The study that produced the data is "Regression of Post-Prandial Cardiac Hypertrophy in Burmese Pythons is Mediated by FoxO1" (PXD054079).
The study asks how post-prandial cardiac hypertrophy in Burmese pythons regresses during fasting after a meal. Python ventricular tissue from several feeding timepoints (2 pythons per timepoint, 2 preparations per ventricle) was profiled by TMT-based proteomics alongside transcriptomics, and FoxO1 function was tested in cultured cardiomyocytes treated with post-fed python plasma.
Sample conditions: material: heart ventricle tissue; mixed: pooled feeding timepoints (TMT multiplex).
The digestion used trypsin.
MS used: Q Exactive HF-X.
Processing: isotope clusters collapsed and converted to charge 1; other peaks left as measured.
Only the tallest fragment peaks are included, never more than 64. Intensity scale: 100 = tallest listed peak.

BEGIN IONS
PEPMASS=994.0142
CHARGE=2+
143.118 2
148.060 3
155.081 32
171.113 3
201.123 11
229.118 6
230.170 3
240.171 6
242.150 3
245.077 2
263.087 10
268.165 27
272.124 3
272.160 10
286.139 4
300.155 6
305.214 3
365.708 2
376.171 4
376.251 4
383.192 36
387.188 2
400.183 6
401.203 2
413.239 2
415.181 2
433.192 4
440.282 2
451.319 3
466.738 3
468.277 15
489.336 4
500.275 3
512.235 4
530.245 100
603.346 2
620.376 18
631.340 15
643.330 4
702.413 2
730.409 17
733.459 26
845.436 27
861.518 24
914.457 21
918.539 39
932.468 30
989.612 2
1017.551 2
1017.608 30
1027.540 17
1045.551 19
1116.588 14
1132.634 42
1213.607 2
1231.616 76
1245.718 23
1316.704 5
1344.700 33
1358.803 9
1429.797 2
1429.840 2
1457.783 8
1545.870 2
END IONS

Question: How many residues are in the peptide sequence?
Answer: Residue count: 15.

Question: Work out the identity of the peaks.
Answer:
143.12	internal-GL-CO
148.06	y1
155.08	internal-PG
171.11	internal-GL
201.12	internal-SI
229.12	internal-DL
245.08	y2-H2O
263.09	y2
268.17	internal-IPG
272.16	internal-SIA
286.14	internal-GLD
300.16	internal-IAD
305.21	tag ion
376.17	y3
383.19	internal-PGLD
387.19	internal-DSIA
413.24	internal-IADL
415.18	y4-H2O
433.19	y4
440.28	a1
468.28	b1
512.24	y5-H2O
530.25	y5
603.35	a2
631.34	b2
643.33	y6
702.41	a3
730.41	b3
845.44	b4
914.46	b5-H2O
932.47	b5
1017.55	a6
1027.54	b6-H2O
1045.55	b6
1116.59	b7
1213.61	b8-H2O
1231.62	b8
1316.70	a9
1344.70	b9
1429.80	a10
1457.78	b10

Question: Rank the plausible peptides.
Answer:
* (+304.21)-YYVDSIADLIPGLDE | near certain, 99%

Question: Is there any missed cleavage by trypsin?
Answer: No site was missed.

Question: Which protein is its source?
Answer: Chronophin (SH3BP1, A0A9F5IHP8), residues 1002 to 1016.

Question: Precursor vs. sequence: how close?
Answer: Calculation gives m/z 994.0152, hence an error of -1.0 ppm.

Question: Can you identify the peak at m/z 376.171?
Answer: The peak at m/z 376.171 belongs to y3, i.e. the last 3 residues (LDE), charge 1+.